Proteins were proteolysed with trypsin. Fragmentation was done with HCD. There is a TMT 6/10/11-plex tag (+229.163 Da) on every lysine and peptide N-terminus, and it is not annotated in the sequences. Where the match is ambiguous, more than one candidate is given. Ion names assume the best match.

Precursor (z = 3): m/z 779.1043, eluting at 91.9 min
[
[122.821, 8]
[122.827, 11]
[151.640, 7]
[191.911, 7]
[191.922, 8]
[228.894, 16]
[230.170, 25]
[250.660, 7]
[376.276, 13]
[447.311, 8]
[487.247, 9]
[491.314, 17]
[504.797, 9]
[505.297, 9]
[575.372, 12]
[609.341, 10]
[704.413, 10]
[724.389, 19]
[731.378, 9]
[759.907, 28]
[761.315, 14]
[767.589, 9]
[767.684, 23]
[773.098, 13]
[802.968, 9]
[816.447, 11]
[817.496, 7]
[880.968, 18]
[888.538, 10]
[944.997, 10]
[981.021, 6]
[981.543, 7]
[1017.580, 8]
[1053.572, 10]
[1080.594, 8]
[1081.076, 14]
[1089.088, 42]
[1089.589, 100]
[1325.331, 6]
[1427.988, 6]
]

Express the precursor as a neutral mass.
2334.291 Da. Working: subtract the proton mass 1.00728 from the m/z, then multiply by 3.

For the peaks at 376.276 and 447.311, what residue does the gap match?
The difference is 71.035, which corresponds to alanine (A), residue mass 71.037.

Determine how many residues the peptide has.
15 residues long.

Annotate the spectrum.
y1+ (376.276), y2+ (447.311), y3+ (575.372), y4+ (704.413), y5+ (817.496), y6+ (888.538), y7+ (1017.580), y10++ (802.968), y13++ (981.543), b5+ (731.378), b7++ (609.341), b9++ (724.389), b10++ (759.907), b11++ (816.447), b12++ (880.968), b13++ (944.997), p-H2O+++ (773.098), tag ion (230.170)

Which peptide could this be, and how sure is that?
GSEVEKETEALEQAK
Est. probability: 99%
Competing matches: n/a

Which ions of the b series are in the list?
b5, b7, b9, b10, b11, b12 and b13.

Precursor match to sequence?
The error is +1.0 ppm relative to the theoretical m/z of 779.1035.

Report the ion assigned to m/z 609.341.
Assignment for m/z 609.341: b7++, i.e. the first 7 residues (GSEVEKE), charge 2+.

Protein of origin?
Amino acid permease (CYJ91_09280, A0AAP8J016), residues 478 to 492; the same sequence is also encoded elsewhere (other genes: 2).